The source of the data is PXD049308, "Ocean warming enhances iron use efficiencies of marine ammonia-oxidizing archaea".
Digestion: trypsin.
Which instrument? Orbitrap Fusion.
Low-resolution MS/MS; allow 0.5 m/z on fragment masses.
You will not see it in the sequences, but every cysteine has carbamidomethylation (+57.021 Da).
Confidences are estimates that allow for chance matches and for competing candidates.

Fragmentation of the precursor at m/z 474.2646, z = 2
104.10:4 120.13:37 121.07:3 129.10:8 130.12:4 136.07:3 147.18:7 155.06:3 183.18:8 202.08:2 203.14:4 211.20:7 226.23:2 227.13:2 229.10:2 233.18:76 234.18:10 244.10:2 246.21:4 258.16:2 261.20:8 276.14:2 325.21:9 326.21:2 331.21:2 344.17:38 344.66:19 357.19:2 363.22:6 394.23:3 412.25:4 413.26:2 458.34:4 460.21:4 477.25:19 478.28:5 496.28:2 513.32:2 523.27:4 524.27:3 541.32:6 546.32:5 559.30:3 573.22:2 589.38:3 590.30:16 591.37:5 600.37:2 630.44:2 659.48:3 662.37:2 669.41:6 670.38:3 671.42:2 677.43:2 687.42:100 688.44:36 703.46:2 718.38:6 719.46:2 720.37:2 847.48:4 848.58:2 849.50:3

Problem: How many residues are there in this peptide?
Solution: 8 residues long.

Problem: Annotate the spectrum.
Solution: y1 (147.18), y2 (276.14), y3 (363.22), y4 (477.25), y5 (590.30), y6 (687.42), y6^2 (344.17), b2 (261.20), y1-H2O (129.10), y4-NH3 (460.21), y6-H2O (669.41), a2 (233.18), y4 M+1 (478.28), y5 M+1 (591.37), y6 M+1 (688.44)

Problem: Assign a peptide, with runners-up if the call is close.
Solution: FIPLNSEK 99%

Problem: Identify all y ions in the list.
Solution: y1, y2, y3, y4, y5 and y6.

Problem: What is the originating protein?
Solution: phenylalanine--tRNA ligase (Nmar_1488, A9A4T0), residues 160 to 167.

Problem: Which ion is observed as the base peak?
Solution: The ion observed at m/z 687.42 is y6. It represents the last 6 residues (PLNSEK), charge 1+.